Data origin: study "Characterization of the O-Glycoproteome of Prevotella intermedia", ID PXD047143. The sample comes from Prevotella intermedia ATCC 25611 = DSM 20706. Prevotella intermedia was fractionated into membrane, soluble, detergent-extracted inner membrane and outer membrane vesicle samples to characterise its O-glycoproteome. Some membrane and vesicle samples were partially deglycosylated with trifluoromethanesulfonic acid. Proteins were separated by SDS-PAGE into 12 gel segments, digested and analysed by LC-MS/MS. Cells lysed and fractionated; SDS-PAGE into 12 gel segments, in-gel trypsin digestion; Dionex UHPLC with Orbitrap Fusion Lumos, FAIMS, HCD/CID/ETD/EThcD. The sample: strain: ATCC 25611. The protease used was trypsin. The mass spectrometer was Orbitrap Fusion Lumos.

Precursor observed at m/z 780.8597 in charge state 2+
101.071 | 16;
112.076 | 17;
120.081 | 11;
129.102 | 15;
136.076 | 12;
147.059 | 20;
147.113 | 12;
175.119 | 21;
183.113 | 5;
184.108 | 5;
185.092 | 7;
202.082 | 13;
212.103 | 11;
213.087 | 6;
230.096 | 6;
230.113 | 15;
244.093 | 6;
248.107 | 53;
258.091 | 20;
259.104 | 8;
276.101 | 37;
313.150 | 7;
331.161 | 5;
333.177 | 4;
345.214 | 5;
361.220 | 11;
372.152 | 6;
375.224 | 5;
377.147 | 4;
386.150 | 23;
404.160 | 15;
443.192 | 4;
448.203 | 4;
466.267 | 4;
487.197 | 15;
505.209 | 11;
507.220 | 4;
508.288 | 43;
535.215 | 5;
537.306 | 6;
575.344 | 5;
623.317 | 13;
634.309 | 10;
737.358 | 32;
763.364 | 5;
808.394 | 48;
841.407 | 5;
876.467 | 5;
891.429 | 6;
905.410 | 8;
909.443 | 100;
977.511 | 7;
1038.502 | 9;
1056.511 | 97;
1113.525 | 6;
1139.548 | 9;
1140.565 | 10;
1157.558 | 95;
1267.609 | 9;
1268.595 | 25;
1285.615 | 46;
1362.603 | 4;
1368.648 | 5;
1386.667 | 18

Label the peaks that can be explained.
ion	m/z
y1 +R	175.119
y3 +SV	361.220
y4 +F	508.288
y5 +D	623.317
y6 +N	737.358
y7 +A	808.394
y8 +T	909.443
y9 +F	1056.511
y10 +T	1157.558
y11 +Q	1285.615
y12 +T	1386.667
b2 +(carb)-MT	276.101
b3 +Q	404.160
b4 +T	505.209
y8-H2O	891.429
y9-H2O	1038.502
y10-H2O	1139.548
y11-H2O	1267.609
y11-NH3	1268.595
y11-H2O++	634.309
y12-H2O	1368.648
b2-H2O	258.091
b3-H2O	386.150
b4-H2O	487.197
a1	147.059
a2	248.107
internal TQ-H2O	212.103
internal TQ	230.113
internal TQT-H2O	313.150
internal TQT	331.161
internal NDF	377.147
imm Q	101.071
imm F	120.081

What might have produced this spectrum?
(carb)-MTQTFTANDFSVR (prob. 85%)

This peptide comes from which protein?
Uncharacterized protein (CUC04_06410, A0A2G9IH31), residues 564 to 576 (not unique: other genes encoding it, 13).